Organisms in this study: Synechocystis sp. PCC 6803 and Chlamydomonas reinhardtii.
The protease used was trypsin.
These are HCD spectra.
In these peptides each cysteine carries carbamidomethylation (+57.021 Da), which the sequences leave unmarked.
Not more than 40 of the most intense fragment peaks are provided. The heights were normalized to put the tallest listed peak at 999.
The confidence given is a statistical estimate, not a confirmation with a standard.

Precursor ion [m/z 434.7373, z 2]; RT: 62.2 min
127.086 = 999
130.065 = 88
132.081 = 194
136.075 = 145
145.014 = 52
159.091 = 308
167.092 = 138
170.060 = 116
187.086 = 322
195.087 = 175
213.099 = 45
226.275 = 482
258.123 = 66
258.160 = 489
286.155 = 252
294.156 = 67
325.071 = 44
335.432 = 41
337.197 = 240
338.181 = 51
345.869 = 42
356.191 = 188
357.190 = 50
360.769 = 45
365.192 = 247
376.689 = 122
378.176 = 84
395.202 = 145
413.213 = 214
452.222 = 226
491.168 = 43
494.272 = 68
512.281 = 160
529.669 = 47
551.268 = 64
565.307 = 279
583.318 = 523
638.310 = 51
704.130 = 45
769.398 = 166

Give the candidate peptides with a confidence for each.
- VWAVGHSL 99%

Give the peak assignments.
mz,ion
356.191,y3
413.213,y4
512.281,y5
583.318,y6
769.398,y7
286.155,b2
357.190,b3
338.181,y3-H2O
395.202,y4-H2O
494.272,y5-H2O
565.307,y6-H2O
258.160,a2
167.092,int GH-CO
195.087,int GH
258.123,int WA
294.156,int VGH
365.192,int AVGH
159.091,imm(W)

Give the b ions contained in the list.
b2 and b3.

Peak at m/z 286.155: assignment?
Ion b2 is the peak at m/z 286.155: the first 2 residues (VW), charge 1+.

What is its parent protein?
Small ribosomal subunit protein RACK1 (GBLP, P25387, Chlamydomonas reinhardtii), residues 311 to 318; number of other genes with the same peptide: 2.

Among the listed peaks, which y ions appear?
y3, y4, y5, y6 and y7.